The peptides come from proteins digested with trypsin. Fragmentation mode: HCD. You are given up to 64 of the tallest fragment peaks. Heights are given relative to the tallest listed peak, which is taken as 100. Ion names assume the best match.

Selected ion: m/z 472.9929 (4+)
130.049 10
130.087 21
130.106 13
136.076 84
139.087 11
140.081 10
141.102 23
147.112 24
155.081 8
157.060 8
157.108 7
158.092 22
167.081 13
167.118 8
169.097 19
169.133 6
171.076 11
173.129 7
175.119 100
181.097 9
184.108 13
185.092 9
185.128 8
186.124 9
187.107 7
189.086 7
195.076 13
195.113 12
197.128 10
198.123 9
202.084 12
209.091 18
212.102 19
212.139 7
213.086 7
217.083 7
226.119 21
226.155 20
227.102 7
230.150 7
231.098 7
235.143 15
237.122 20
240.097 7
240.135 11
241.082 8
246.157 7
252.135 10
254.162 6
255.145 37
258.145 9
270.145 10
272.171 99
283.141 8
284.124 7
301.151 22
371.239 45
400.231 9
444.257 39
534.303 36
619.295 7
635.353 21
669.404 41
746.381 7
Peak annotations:
y1 +R 175.119
y2 +P 272.171
y3 +V 371.239
y4 +Y 534.303
y5 +T 635.353
y13^2 746.381
b1 +(+57.02)-K 186.124
b2 +D 301.151
y1-18 157.108
y1-17 158.092
y2-18 254.162
y2-17 255.145
b2-18 283.141
b2-17 284.124
b11-17^2 619.295
internal PA-28 141.102
internal PA 169.097
internal VP-28 169.133
internal PN-28 184.108
internal DP-28 185.092
internal SE-28 189.086
internal VP 197.128
internal NS 202.084
internal PN 212.102
internal DP 213.086
internal SE 217.083
internal KP 226.155
internal EK-28 230.150
internal TE 231.098
internal EK-18 240.135
internal PAT-18 252.135
internal EK 258.145
internal PAT 270.145
Imm-Y 136.076
Peptide: (+57.02)-KDPNSEKPATETYVPR, 0.45 or K(+57.02)DPNSEKPATETYVPR, 0.25
Same sequence; the site is what is uncertain.
Measured neutral mass: 1887.942 Da